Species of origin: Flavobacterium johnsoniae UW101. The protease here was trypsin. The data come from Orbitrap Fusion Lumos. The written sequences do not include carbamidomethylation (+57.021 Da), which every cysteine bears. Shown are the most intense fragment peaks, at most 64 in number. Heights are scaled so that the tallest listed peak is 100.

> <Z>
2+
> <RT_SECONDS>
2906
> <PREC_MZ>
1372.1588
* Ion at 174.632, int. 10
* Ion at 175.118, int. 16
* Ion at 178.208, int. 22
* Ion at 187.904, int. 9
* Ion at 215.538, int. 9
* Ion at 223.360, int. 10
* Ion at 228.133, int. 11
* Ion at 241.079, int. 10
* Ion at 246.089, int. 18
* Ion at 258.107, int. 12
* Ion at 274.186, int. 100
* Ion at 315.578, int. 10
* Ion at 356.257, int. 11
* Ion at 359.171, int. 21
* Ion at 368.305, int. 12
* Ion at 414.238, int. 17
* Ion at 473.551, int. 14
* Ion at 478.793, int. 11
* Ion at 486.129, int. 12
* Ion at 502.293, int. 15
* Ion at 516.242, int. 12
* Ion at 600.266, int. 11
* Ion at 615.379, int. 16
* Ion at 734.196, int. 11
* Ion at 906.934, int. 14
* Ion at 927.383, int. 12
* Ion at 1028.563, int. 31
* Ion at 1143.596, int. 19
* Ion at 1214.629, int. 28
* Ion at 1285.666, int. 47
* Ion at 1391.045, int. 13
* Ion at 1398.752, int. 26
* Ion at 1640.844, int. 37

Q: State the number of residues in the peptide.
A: The peptide has 24 residues.

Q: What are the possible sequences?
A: MNLSQEDWVNQLAADENAVILDVR
Chance of being right: 99%
Lower-ranked matches: none in contention

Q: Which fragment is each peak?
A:
y2	274.186
y12	1285.666
y15	1640.844
y9	1028.563
y11	1214.629
y13	1398.752
b3	359.171
y10	1143.596
b2	246.089
y5	615.379
y1	175.118
y4	502.293
QE internal	258.107
NL internal	228.133